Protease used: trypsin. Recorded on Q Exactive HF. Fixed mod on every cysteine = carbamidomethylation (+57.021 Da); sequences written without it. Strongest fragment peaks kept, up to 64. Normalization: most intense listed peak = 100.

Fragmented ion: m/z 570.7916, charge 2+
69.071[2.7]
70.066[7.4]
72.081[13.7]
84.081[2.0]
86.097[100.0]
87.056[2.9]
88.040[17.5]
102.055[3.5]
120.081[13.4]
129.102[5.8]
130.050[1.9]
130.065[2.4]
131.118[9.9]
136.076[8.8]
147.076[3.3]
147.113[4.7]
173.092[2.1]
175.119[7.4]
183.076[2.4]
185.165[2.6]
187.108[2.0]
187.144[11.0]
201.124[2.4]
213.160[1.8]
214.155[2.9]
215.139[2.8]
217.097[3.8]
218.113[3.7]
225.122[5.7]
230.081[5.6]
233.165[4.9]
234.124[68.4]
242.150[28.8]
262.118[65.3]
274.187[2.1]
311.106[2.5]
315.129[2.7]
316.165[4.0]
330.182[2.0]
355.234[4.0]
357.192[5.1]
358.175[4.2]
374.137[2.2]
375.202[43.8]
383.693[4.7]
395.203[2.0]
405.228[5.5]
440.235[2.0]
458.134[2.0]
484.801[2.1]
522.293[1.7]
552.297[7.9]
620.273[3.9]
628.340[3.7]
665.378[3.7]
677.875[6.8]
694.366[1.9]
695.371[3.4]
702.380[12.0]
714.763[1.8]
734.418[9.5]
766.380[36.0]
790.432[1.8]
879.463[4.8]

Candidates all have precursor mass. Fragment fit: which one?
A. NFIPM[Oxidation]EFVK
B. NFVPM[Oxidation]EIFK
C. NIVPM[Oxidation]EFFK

Choice A (NFIPM[Oxidation]EFVK).

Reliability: 0.95
Peaks accounted for: imm P 70.066 | imm V 72.081 | imm K-NH3 84.081 | imm L/I 86.097 | a1 87.056 | imm E 102.055 | imm F 120.081 | y1-H2O 129.102 | y1 147.113 | a2 234.124 | b2 262.118 | b3-H2O 357.192 | b3-NH3 358.175 | int(PM[Oxidation]E) 374.137 | b3 375.202 | y6(2+) 383.693 | y7(2+) 440.235 | y4 522.293 | int(PM[Oxidation]EFV) 620.273 | y6-CH4SO 702.380 | y6 766.380 | y7 879.463